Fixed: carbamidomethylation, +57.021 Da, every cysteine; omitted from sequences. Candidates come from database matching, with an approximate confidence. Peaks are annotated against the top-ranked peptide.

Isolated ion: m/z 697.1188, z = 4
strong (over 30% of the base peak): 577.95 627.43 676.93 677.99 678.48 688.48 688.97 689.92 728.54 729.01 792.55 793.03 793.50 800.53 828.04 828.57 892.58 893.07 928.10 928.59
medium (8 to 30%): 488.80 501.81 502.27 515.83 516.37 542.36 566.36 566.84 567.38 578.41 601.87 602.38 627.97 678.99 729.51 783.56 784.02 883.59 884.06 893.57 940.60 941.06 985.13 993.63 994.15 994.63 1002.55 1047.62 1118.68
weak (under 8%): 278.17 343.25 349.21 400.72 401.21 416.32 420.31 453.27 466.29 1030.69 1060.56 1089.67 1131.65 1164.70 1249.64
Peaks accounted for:
- 542.36: y9 2+
- 577.95: y10 2+
- 627.43: y11 2+
- 677.99: y12 2+
- 728.54: y13 2+
- 792.55: y14 2+
- 828.04: y15 2+
- 892.58: y16 2+
- 928.10: y17 2+
- 993.63: y18 2+
- 1164.70: y21 2+
- 343.25: b3
- 800.53: b7
- 400.72: b7 2+
- 466.29: b8 2+
- 1002.55: b9
- 501.81: b9 2+
- 1131.65: b10
- 566.36: b10 2+
- 601.87: b11 2+
- 883.59: y16-H2O 2+
- 783.56: y14-H2O 2+ or b7-NH3
Possible identities:
1) TLKDDQVMAEAQTTVASVLQRPEVR: near certain, 99%
PTMs: none; Elemental formula: C117H201N35O41S; Explained intensity: 39%; Cleavages seen: 12 of 24; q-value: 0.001; From protein: Carboxymethylenebutenolidase (BAE27_15515, Q0PL53); Residues whose order the peaks leave open: T1-K3, D5-V7, S17-R25

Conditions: Organism: Acidithiobacillus caldus. Sample details: material: planktonic cells. Protease for the digest: trypsin. What were the spectra measured on? LTQ Orbitrap Elite. MS2 resolution: low (0.5 m/z tolerance).